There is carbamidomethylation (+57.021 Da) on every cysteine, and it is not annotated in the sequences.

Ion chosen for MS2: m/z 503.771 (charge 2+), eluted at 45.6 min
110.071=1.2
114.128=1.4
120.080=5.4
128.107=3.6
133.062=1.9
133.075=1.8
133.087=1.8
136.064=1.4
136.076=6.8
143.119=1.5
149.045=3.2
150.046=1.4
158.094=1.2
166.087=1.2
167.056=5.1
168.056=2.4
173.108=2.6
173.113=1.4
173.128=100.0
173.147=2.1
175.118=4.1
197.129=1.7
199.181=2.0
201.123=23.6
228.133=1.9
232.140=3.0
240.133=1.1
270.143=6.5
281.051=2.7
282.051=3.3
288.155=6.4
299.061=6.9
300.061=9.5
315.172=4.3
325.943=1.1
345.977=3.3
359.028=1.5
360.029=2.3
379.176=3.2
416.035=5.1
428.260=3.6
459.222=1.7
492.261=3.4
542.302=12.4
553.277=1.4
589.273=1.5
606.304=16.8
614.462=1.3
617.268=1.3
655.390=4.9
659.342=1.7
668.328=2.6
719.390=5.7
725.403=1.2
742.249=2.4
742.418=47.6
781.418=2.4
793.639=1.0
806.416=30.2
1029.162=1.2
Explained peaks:
173.128 → a2
742.418 → y7-CH4SO
806.416 → y7
201.123 → b2
606.304 → y5
542.302 → y5-CH4SO
270.143 → b3-H2O
288.155 → b3
719.390 → y6
655.390 → y6-CH4SO
175.118 → y1
428.260 → y4-CH4SO
492.261 → y4
379.176 → y3
232.140 → y2
228.133 → IN internal
589.273 → y5-NH3
158.094 → y1-NH3
Peptide: SISINLM[Oxidation]GR - 0.99
Modifications: oxidation on M7 | Formula: C41H75N13O14S | Monoisotopic mass: 1005.5277 Da | Matched intensity: 72% | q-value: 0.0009 | Protein: Keratin, type II cytoskeletal 1b (KRT77, Q7Z794) | Protein positions: 69-77 | Organism: Homo sapiens | Observed mass: 1005.527 Da

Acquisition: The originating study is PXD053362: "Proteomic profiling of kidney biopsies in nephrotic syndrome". The sample was prepared from Homo sapiens. Recorded for this sample: material: laser-microdissected kidney biopsy tissue (FFPE); clinical group: idiopathic nephrotic syndrome. Digestion enzyme: trypsin. Note that the data were acquired on Orbitrap Exploris 480 with HCD fragmentation.